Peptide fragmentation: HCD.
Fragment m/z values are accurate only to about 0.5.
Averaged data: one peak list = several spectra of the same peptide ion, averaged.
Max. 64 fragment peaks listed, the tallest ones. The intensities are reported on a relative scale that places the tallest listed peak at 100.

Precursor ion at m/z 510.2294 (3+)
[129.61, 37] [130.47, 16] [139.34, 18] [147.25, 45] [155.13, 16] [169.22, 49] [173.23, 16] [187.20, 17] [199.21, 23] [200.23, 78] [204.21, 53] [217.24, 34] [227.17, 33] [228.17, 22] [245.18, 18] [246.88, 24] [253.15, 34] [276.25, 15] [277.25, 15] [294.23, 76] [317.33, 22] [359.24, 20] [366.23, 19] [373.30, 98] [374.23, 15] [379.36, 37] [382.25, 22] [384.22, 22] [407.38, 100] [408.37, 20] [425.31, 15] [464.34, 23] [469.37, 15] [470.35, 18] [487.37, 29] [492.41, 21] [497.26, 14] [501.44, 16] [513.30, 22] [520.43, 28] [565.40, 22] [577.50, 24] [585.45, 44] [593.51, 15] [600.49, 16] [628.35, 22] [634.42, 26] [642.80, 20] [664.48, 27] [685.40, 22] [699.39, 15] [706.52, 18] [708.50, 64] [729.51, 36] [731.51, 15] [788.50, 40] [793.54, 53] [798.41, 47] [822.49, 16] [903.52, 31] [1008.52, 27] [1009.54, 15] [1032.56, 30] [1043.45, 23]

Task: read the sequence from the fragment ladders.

The precursor ion at m/z 510.2294 carries charge 3+, so its neutral mass is 1527.666 Da.

y ions in order from the C-terminus, measured from water plus a proton (19.018):
y1 147.25: +128.23 = K/Q
y2 276.25: +129.00 = E
y3 373.30: +97.05 = P
y4 487.37: +114.07 = N
y5 634.42: +147.05 = F
y6 731.51: +97.09 = P
y7 788.50: +56.99 = G
y8 903.52: +115.02 = D
y9 1032.56: +129.04 = E
How far from the last y ion to MH+? 496.11 = residues left unassigned

b ladder, starting at 1.007 for a proton, read from the N-terminus:
b2 245.18: +244.17 = a gap (could be D + E, or F + P, or L/I + M, or M(+15.99) + P, in either order)
b4 497.26: +252.08 = a gap (could be D + H, in either order)
b? 798.41: +301.15 = a gap (could be D + W, in either order)

That gives (244.17 Da)(252.08 Da)EDGPFNPE(K/Q); these steps do not settle the rest.

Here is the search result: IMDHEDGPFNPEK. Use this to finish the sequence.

The gap of 244.17 is IM, calculated 244.125.
The gap of 252.08 is DH, calculated 252.086.
Calculated mass 1527.666 Da; observed 1527.666 Da.

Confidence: 0.99
Fragment ions: y1 = 147.25; y3++ = 187.20; a2 = 217.24; b2-H2O = 227.17; b2 = 245.18; y2 = 276.25; y6++ = 366.23; y3 = 373.30; y3 M+1 = 374.23; y4-NH3 = 470.35; y4 = 487.37; b4 = 497.26; y10++ = 585.45; y5 = 634.42; y11++ = 642.80; y12-H2O++ = 699.39; y12++ = 708.50; y6 = 731.51; y7 = 788.50; b7 = 798.41; y8 = 903.52; y9 = 1032.56